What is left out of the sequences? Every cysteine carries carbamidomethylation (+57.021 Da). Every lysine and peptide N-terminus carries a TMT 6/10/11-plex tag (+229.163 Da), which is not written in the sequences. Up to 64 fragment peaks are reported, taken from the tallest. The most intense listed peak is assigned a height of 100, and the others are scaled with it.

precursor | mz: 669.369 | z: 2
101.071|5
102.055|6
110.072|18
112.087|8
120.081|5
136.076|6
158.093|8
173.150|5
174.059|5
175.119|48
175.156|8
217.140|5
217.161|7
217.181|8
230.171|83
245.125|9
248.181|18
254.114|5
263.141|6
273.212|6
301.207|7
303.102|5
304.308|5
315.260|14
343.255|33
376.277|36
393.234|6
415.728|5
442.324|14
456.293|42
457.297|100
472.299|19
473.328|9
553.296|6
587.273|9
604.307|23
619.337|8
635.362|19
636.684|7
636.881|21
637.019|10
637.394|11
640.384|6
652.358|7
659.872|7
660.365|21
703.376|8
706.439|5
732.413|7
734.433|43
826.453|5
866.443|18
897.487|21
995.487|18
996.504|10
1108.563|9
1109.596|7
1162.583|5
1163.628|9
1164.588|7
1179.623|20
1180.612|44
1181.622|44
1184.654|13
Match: LEYVPSSASR
Certainty: very high, 99%
Runners-up: none
Mods: only the fixed ones; Formula: C56[13C]4H97N14[15N]O19; Bonds covered: 5 of 9; Observed mass: 1336.723 Da; Order not fixed by the main ion series: P5-S9
Assigned peaks: imm(E) 102.055 | imm(R-NH3) 112.087 | imm(Y) 136.076 | y1-NH3 158.093 | y1 175.119 | tag ion 230.171 | y2-NH3 245.125 | a1 315.260 | b1 343.255 | b2 472.299 | y6-NH3 587.273 | y6 604.307 | b3 635.362 | prec-H2O^2 660.365 | y7 703.376 | a4 706.439 | b4 734.433 | y8 866.443 | y9 995.487 | b9 1163.628

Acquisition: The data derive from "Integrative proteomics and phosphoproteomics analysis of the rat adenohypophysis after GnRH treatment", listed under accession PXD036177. This sample is of Rattus norvegicus origin. Sample details: material: adenohypophysis; multiplexed conditions: negative control and GnRH (gonadorelin) treated. The sample was digested using trypsin. MS instrument: Q Exactive HF | fragmentation: HCD.